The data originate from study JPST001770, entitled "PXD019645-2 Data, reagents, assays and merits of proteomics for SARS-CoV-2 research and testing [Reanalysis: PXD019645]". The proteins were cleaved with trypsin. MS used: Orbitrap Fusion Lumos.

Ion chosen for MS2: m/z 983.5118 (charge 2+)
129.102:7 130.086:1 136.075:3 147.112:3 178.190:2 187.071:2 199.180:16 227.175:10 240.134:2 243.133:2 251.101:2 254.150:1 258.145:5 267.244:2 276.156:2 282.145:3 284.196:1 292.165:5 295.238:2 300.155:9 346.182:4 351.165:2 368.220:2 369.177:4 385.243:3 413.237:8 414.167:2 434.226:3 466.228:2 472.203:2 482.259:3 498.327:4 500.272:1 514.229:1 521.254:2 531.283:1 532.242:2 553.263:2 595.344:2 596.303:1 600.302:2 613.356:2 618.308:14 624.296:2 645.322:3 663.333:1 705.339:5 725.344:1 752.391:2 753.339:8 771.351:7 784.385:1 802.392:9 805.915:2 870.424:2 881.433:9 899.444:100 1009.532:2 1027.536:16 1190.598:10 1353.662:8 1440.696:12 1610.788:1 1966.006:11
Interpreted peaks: 899.444 y9, 199.180 a2, 1027.536 y10, 618.308 y6, 1440.696 y13, 1966.006 p, 1190.598 y11, 227.175 b2, 300.155 internal LEG, 881.433 y9-H2O, 802.392 y8, 413.237 b4, 1353.662 y12, 129.102 y1-H2O, 705.339 y7, 292.165 internal YK, 258.145 y2-H2O, 369.177 internal PSPS, 385.243 a4, 282.145 internal PPS, 136.075 imm. Y, 147.112 y1, 434.226 y4, 243.133 internal LE, 870.424 y16++, 187.071 internal EG, 414.167 internal SYY, 521.254 y5, 251.101 internal SY, 472.203 internal PSSAE, 595.344 b6-H2O, 1009.532 y10-H2O, 600.302 y6-H2O, 276.156 y2, 553.263 internal PPSPSS, 613.356 b6, 466.228 internal PPSPS, 1610.788 y15, 130.086 y1-NH3, 784.385 y8-H2O
Likeliest peptide: LLEGLSYYKPPSPSSAEK (0.99)
Bond coverage: 15 of 17
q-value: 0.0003
Stretches of unproven order: S15-A16